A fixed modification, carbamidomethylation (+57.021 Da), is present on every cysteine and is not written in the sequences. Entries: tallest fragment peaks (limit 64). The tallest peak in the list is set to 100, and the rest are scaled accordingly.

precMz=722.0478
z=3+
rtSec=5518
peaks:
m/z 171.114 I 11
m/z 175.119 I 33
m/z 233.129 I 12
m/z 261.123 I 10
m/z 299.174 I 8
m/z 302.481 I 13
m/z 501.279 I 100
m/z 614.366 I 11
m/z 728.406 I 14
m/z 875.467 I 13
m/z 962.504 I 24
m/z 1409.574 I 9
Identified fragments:
b2: 171.114
y1: 175.119
PY-CO internal: 233.129
PY internal: 261.123
b3: 299.174
y4: 501.279
y5: 614.366
y6: 728.406
y7: 875.467
y8: 962.504
Rank 1: LGQPYIGGPTAFSFNIPTQR
Est. probability: 0.90
Modifications: none; Precursor mass error: +4.7 ppm; Explained intensity: 92%; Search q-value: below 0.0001; Residues whose order the peaks leave open: L1-G2, P4-F12, P17-Q19

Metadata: The biological source of the sample is Microbacterium sp. The sample: strain: HG3. The protease used was trypsin. The data come from Q Exactive HF.